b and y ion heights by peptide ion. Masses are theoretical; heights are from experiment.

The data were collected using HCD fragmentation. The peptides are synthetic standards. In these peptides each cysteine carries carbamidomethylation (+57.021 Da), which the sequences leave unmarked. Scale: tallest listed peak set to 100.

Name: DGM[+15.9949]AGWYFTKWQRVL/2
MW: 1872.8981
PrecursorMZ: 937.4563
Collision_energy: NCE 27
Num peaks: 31
173.056 2 b2
231.170 2 y2
320.091 36 b3
387.271 27 y3
391.128 11 b4
448.150 24 b5
515.330 40 y4
539.314 3 y8^2+
620.846 8 y9^2+
634.229 31 b6
701.409 83 y5
713.885 19 y10^2+
742.396 43 y11^2+
777.914 47 y12^2+
797.292 22 b7
822.375 35 b13^2+
829.504 37 y6
851.432 14 y13^2+
871.909 45 b14^2+
879.943 90 y14^2+
930.552 63 y7
944.361 12 b8
1045.408 7 b9
1077.620 81 y8
1173.503 4 b10
1240.684 100 y9
1359.583 10 b11
1426.763 29 y10
1483.784 40 y11
1487.641 6 b12
1554.822 18 y12

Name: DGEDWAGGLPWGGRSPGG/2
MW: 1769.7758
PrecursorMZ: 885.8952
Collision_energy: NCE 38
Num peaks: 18
173.056 12 b2
230.114 27 y3
302.098 23 b3
317.146 10 y4
417.125 18 b4
473.247 4 y5
530.268 9 y6
587.290 27 y7
603.205 4 b5
674.242 3 b6
773.369 8 y8
788.285 1 b8
870.422 100 y9
983.506 6 y10
1040.527 9 y11
1097.549 38 y12
1168.586 23 y13
1354.665 4 y14

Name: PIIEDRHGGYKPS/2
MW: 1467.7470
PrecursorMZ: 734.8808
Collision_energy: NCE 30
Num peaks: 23
203.103 59 y2
211.144 22 b2
324.228 4 b3
331.198 7 y3
451.236 2 y8^2+
488.254 6 b9^2+
568.298 5 b5
569.786 13 b10^2+
629.812 11 y11^2+
633.833 100 b11^2+
682.359 14 b12^2+
686.354 6 y12^2+
724.399 5 b6
745.363 3 y7
861.458 5 b7
901.464 7 y8
918.479 2 b8
975.501 4 b9
1016.491 4 y9
1138.564 11 b10
1145.533 5 y10
1258.617 14 y11
1266.659 32 b11

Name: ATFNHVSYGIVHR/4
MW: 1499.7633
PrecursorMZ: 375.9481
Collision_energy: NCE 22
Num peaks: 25
156.593 4 y2^2+
173.092 20 b2
175.119 12 y1
206.127 17 y3^2+
262.669 6 y4^2+
291.180 14 y5^2+
312.178 33 y2
356.530 9 y9^3+
372.711 7 y6^2+
394.544 16 y10^3+
411.246 64 y3
416.227 12 y7^2+
443.567 100 y11^3+
465.761 8 y8^2+
477.249 54 y12^3+
524.330 9 y4
534.291 19 y9^2+
571.262 1 b5
581.352 28 y5
591.312 16 y10^2+
664.847 4 y11^2+
744.415 5 y6
831.447 7 y7
930.516 2 y8
977.448 2 b9

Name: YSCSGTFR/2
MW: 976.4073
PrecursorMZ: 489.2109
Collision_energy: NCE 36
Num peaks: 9
175.119 42 y1
251.103 10 b2
322.187 7 y2
364.163 2 y6^2+
423.235 11 y3
480.257 44 y4
567.289 78 y5
727.319 79 y6
814.351 100 y7

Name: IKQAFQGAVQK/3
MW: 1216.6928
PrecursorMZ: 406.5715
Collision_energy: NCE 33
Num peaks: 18
147.113 43 y1
187.624 2 y3^2+
242.186 14 b2
275.171 48 y2
294.679 3 b5^2+
370.245 15 b3
374.240 34 y3
441.282 18 b4
445.277 16 y4
502.298 100 y5
536.301 2 b10^2+
552.812 10 y10^2+
588.350 10 b5
630.357 14 y6
773.430 2 b7
777.425 5 y7
848.462 8 y8
976.521 4 y9

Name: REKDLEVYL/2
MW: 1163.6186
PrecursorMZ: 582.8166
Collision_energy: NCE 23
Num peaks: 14
132.102 3 y1
286.151 1 b2
295.165 70 y2
386.203 6 b6^2+
394.234 5 y3
414.246 2 b3
435.738 50 b7^2+
517.269 100 b8^2+
529.273 8 b4
636.360 2 y5
642.357 5 b5
771.400 17 b6
870.468 61 b7
1033.531 5 b8

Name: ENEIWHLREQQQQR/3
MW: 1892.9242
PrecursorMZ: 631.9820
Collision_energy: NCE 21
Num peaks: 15
175.119 2 y1
244.093 10 b2
373.135 27 b3
486.219 10 b4
486.752 13 y7^2+
539.775 2 b8^2+
543.294 19 y8^2+
604.296 2 b9^2+
611.824 57 y9^2+
672.299 7 b5
704.863 100 y10^2+
761.405 44 y11^2+
809.358 3 b6
816.396 3 y6
825.927 37 y12^2+

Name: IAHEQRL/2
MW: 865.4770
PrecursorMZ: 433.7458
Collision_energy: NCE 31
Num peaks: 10
185.128 5 b2
288.203 2 y2
322.187 7 b3
341.685 100 y5^2+
368.198 4 b6^2+
377.204 46 y6^2+
416.262 21 y3
545.304 54 y4
682.363 33 y5
753.400 21 y6

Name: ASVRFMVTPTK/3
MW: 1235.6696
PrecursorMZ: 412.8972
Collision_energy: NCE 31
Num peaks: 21
147.113 41 y1
159.076 14 b2
173.110 5 y3^2+
207.627 1 b4^2+
223.634 3 y4^2+
248.160 33 y2
258.145 5 b3
273.168 11 y5^2+
345.213 100 y3
414.246 17 b4
446.261 36 y4
490.273 9 y8^2+
539.807 35 y9^2+
545.329 11 y5
561.314 22 b5
583.324 57 y10^2+
676.370 3 y6
692.355 44 b6
791.423 14 b7
823.438 5 y7
892.471 1 b8

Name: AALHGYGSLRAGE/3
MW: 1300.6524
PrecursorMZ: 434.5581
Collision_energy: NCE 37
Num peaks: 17
143.081 14 b2
148.060 14 y1
205.082 9 y2
276.119 2 y3
393.224 5 b4
432.220 33 y4
450.246 12 b5
523.754 40 y10^2+
545.304 37 y5
580.296 2 y11^2+
613.309 4 b6
632.336 23 y6
670.331 4 b7
689.358 40 y7
852.421 23 y8
909.442 100 y9
1046.501 6 y10

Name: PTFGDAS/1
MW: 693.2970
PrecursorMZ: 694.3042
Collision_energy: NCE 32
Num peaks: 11
106.050 3 y1
177.087 10 y2
199.108 95 b2
292.114 5 y3
346.176 19 b3
349.135 11 y4
403.198 27 b4
496.204 37 y5
518.225 100 b5
589.262 25 b6
597.251 10 y6